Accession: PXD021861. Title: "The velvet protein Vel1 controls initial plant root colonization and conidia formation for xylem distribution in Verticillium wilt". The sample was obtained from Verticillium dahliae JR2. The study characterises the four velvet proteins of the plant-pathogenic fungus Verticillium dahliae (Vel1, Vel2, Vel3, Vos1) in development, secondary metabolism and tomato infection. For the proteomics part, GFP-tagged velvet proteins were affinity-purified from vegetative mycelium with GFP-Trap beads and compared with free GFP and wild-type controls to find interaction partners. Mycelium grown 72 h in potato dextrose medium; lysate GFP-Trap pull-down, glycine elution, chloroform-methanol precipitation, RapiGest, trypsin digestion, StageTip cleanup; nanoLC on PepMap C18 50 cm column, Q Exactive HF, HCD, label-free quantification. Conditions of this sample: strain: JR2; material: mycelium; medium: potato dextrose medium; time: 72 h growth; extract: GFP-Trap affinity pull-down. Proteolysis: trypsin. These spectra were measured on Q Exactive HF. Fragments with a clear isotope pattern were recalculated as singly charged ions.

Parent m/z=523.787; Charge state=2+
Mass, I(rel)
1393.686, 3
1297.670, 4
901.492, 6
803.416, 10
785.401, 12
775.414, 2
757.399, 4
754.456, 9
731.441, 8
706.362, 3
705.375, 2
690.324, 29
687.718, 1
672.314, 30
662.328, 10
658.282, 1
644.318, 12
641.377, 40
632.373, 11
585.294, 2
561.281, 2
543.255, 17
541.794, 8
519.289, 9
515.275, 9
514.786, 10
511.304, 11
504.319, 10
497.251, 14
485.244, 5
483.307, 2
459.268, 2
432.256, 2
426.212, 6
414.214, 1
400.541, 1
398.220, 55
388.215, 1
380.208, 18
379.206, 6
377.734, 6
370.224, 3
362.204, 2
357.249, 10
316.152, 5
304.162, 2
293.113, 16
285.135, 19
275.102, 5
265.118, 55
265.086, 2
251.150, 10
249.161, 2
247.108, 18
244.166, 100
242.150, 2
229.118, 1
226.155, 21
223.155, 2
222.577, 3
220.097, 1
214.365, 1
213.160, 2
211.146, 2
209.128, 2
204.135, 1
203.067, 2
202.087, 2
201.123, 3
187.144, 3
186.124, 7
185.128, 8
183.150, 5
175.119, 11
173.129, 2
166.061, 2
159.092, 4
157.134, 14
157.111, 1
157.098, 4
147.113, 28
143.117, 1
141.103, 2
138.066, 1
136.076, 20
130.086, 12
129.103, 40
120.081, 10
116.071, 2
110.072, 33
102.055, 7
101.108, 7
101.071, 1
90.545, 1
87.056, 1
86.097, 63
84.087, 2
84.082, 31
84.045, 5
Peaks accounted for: y1 at 147.113; y2 at 244.166; y3 at 357.249; y4 at 504.319; y5 at 641.377; y6 at 754.456; y6^2 at 377.734; y7^2 at 459.268; b2 at 293.113; b4 at 543.255; b5 at 690.324; b6 at 803.416; y1-H2O at 129.103; y1-NH3 at 130.086; y2-H2O at 226.155; b2-H2O at 275.102; b5-H2O at 672.314; b6-H2O at 785.401; a1 at 102.055; a2 at 265.118; a5 at 662.328; a6 at 775.414; precursor-H2O^2 at 514.786; precursor-NH3^2 at 515.275; IP-CO internal at 183.150; IP internal at 211.146; LH-CO internal at 223.155; LH internal at 251.150; HF internal at 285.135; LHF internal at 398.220; YLH internal at 414.214; LHFI internal at 511.304; YLHF internal at 561.281; imm(E-H2O) at 84.045; imm(K-NH3) at 84.082; imm(L/I) at 86.097; imm(K) at 101.108; imm(H) at 110.072; imm(F) at 120.081; imm(Y) at 136.076
Proposed peptides:
1. EYLHFIPK (confidence 99%)
Modified residues: none
Elemental formula: C52H75N11O12
Share of listed intensity explained: 75%
Backbone bonds with an ion: 7 of 7
Protein's organism: Verticillium dahliae
Neutral mass: 1045.559 Da
Residues whose order the peaks leave open: none